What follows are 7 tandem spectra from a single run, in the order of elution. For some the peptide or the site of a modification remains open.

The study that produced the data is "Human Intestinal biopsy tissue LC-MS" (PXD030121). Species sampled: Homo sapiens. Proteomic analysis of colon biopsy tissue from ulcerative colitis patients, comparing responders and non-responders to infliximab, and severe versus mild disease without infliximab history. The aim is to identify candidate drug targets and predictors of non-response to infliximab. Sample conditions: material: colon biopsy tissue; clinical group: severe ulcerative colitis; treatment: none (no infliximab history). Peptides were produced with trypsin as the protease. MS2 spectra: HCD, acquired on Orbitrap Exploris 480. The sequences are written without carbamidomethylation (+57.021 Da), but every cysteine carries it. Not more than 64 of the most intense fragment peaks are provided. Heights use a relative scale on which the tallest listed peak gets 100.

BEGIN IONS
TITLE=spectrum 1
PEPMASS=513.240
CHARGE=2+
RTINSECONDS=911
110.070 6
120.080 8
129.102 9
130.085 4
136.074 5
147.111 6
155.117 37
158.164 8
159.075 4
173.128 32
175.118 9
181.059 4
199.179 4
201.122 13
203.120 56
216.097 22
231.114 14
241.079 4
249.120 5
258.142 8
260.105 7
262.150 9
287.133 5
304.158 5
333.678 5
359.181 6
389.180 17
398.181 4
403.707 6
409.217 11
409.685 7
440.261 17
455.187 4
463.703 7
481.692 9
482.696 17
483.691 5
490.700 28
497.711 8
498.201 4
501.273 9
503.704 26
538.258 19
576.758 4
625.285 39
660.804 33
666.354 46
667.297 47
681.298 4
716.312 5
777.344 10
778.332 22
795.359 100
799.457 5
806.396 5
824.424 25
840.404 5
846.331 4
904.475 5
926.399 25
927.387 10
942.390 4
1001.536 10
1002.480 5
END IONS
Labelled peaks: y1 (175.118) | y2 (262.150) | y3 (409.217) | y4 (538.258) | y5 (667.297) | y6 (795.359) | y6^2 (398.181) | y7 (926.399) | y7^2 (463.703) | b2 (231.114) | y6-H2O (777.344) | y6-NH3 (778.332) | y6-H2O^2 (389.180) | y7-NH3^2 (455.187) | a2 (203.120) | int MQ (260.105) | immonium F (120.080)
Rank 1: VMQEEFSR 0.99
Backbone bonds with an ion: 7 of 7
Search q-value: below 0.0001
From protein: Protein disulfide-isomerase A3 (PDIA3, P30101)
Species: Homo sapiens

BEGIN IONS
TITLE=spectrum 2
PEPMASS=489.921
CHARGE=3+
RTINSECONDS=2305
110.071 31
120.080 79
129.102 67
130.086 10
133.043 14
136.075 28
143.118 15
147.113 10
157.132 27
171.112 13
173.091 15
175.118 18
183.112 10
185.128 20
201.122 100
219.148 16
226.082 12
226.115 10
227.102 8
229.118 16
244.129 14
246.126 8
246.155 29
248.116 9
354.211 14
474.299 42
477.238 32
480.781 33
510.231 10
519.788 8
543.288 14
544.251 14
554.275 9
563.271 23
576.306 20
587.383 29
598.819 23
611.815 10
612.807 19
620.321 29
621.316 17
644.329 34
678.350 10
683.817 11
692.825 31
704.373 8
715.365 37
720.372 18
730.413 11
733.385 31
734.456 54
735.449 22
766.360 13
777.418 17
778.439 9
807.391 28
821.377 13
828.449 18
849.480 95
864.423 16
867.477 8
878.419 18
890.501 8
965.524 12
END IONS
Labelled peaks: y1 (175.118) | y2 (246.155) | y6 (730.413) | y7 (867.477) | y11^2 (620.321) | b2 (229.118) | a2 (201.122) | immonium H (110.071)
Rank 1: DLSDGIHVVK(+43.01)DAR 0.40

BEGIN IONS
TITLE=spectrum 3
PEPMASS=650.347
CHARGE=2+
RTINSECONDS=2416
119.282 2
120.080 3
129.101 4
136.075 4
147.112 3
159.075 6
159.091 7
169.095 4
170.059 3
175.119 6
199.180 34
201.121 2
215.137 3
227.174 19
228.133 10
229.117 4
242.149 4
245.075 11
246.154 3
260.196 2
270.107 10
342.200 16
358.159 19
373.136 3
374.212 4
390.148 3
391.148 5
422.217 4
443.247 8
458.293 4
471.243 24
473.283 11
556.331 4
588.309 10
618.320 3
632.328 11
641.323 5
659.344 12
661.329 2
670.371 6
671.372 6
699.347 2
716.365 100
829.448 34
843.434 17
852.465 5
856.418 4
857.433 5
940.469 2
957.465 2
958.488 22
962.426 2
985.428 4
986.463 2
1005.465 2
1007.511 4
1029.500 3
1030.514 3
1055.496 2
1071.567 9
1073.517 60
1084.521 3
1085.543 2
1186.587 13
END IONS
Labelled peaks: y1 (175.119) | y2 (246.154) | y3 (374.212) | y4 (473.283) | y5 (588.309) | y6 (659.344) | y7 (716.365) | y8 (829.448) | y9 (958.488) | y10 (1073.517) | y11 (1186.587) | b2 (227.174) | b3 (342.200) | b4 (471.243) | y7-NH3 (699.347) | y9-H2O (940.469) | y10-H2O (1055.496) | a2 (199.180) | a4 (443.247) | int LD-CO (201.121) | int VQ (228.133) | int LD (229.117) | int IGA (242.149) | int DE (245.075) | int LDE (358.159)
Rank 1: ILDEIGADVQAR 0.99
Backbone bonds with an ion: 11 of 11
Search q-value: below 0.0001
From protein: Pyrroline-5-carboxylate reductase 2 (PYCR2, Q96C36)
Species: Homo sapiens

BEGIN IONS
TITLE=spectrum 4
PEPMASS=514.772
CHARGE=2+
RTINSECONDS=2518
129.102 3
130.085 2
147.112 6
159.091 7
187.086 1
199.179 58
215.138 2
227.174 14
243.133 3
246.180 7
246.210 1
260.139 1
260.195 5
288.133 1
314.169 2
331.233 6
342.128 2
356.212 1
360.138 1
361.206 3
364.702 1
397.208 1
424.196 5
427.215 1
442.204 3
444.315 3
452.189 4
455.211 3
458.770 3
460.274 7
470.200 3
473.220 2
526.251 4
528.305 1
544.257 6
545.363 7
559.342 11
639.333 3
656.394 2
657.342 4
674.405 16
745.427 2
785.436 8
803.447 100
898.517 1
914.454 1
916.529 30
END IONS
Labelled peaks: y1 (147.112) | y2 (246.180) | y3 (361.206) | y4 (460.274) | y5 (559.342) | y6 (745.427) | b4 (470.200) | y1-H2O (129.102) | y1-NH3 (130.085) | y6-NH3^2 (364.702) | b4-H2O (452.189) | a4 (442.204) | immonium W (159.091)
Rank 1: (-18.01)-EATWVVDVK 0.70

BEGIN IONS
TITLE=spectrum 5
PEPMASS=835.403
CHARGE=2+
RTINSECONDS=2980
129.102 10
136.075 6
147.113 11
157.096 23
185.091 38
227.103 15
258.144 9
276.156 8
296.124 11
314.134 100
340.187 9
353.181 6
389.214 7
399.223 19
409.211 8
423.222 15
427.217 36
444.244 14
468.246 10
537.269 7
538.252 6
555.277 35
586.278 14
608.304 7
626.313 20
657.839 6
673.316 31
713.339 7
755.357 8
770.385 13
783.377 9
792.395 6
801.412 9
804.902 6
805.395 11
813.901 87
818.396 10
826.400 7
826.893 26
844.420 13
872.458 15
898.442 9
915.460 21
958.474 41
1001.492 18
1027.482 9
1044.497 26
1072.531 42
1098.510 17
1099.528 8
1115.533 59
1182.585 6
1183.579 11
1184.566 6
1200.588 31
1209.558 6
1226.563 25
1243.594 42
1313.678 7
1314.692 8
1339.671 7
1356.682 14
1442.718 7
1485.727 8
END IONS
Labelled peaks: y1 (147.113) | y2 (276.156) | y3 (423.222) | y4 (586.278) | y5 (673.316) | y6 (844.420) | y7 (915.460) | y8 (1044.497) | y9 (1115.533) | y10 (1243.594) | y11 (1356.682) | y12 (1485.727) | b2 (185.091) | b3 (314.134) | b4 (427.217) | b5 (555.277) | b6 (626.313) | b7 (755.357) | b8 (826.400) | y1-H2O (129.102) | y2-H2O (258.144) | y7-NH3 (898.442) | y8-NH3 (1027.482) | y9-NH3 (1098.510) | y10-NH3 (1226.563) | y11-NH3 (1339.671) | y13-NH3^2 (783.377) | b3-H2O (296.124) | b4-H2O (409.211) | b5-H2O (537.269) | b5-NH3 (538.252) | b6-H2O (608.304) | a2 (157.096) | a4 (399.223) | p-NH3^2 (826.893) | int PE (227.103) | int PEL (340.187) | int PELQ (468.246) | immonium Y (136.075)
Rank 1: SPELQAEAK(+43.01)SYFEK 0.90
Backbone bonds with an ion: 12 of 13
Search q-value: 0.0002
From protein: Apolipoprotein A-II (APOA2, P02652)
Species: Homo sapiens

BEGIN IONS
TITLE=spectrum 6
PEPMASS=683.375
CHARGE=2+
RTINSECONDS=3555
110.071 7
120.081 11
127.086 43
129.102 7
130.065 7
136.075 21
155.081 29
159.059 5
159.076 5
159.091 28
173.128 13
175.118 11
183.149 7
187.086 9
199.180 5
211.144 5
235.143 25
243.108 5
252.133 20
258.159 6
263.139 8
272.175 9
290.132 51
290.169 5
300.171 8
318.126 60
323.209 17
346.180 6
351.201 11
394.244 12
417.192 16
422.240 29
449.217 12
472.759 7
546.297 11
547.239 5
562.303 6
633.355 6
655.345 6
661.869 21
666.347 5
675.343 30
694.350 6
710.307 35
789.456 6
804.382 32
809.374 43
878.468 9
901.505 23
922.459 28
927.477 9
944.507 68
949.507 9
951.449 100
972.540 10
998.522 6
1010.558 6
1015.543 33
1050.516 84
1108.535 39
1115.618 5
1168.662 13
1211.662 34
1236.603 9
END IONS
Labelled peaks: y1 (175.118) | y7 (944.507) | y7^2 (472.759) | y8 (1015.543) | y10 (1211.662) | b2 (155.081) | b3 (252.133) | b4 (351.201) | b5 (422.240) | y7-NH3 (927.477) | y8-NH3 (998.522) | a2 (127.086) | a4 (323.209) | a5 (394.244) | immonium F (120.081) | immonium W (159.091)
Rank 1: GPPVAPK(+43.01)PAWFR 0.35

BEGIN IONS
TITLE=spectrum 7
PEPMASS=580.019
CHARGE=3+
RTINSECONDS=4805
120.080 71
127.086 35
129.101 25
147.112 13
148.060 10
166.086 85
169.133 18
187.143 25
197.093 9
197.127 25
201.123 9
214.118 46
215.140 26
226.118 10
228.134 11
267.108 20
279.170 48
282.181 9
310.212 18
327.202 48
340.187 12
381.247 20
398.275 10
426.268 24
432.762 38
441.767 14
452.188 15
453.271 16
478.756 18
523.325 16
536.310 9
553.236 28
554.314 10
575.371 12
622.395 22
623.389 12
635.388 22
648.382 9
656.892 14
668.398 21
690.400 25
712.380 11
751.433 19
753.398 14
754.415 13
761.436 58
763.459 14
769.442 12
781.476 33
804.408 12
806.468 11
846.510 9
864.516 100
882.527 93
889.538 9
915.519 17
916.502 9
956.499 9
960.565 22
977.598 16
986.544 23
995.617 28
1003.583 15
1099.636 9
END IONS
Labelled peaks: y1 (147.112) | y5 (575.371) | y6 (690.400) | y7 (761.436) | y9 (1003.583) | y12^2 (656.892) | b2 (214.118) | b3 (327.202) | b4 (426.268) | b5 (523.325) | b6 (622.395) | b9 (977.598) | y1-H2O (129.101) | y8-NH3 (915.519) | y9-NH3 (986.544) | y10-NH3 (1099.636) | y12-NH3^2 (648.382) | b2-NH3 (197.093) | a4 (398.275) | int IVP (310.212) | int PVIA (381.247) | int PVIAK(+43.01)A (623.389)
Rank 1: VNIVPVIAK(+43.01)ADTLTLK 0.85
Backbone bonds with an ion: 10 of 15
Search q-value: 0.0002
From protein: Septin-2 (SEPTIN2, Q15019)
Species: Homo sapiens